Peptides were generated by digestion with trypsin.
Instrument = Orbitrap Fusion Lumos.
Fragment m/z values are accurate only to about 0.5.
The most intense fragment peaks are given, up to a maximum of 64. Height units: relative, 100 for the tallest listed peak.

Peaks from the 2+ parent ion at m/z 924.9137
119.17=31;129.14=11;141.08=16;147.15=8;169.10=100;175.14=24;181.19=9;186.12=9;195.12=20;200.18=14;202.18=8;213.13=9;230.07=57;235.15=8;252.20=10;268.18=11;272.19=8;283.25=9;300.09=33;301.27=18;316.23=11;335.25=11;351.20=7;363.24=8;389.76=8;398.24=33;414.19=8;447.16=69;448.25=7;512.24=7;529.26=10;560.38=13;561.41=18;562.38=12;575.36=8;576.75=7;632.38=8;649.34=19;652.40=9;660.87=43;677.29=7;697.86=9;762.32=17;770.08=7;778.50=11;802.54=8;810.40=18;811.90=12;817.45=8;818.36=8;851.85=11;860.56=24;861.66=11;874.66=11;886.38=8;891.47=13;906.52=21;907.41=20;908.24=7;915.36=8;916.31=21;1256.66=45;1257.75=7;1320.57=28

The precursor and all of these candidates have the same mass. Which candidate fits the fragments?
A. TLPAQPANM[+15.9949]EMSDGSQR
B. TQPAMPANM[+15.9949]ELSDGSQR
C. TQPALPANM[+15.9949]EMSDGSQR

Best fit: B
Number of matched b and y ions: 7 for A, 15 for B and 10 for C.

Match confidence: very high
Annotated peaks: y1 175.14 | a2 202.18 | b2-17 213.13 | b2 230.07 | b4 398.24 | y4 447.16 | y4 iso1 448.25 | b5-17 512.24 | b5 529.26 | y10(2+) 576.75 | y6-17 632.38 | y6 649.34 | y12(2+) 660.87 | y7 762.32 | y15(2+) 810.40 | y16(2+) 874.66 | y8 891.47 | y12 1320.57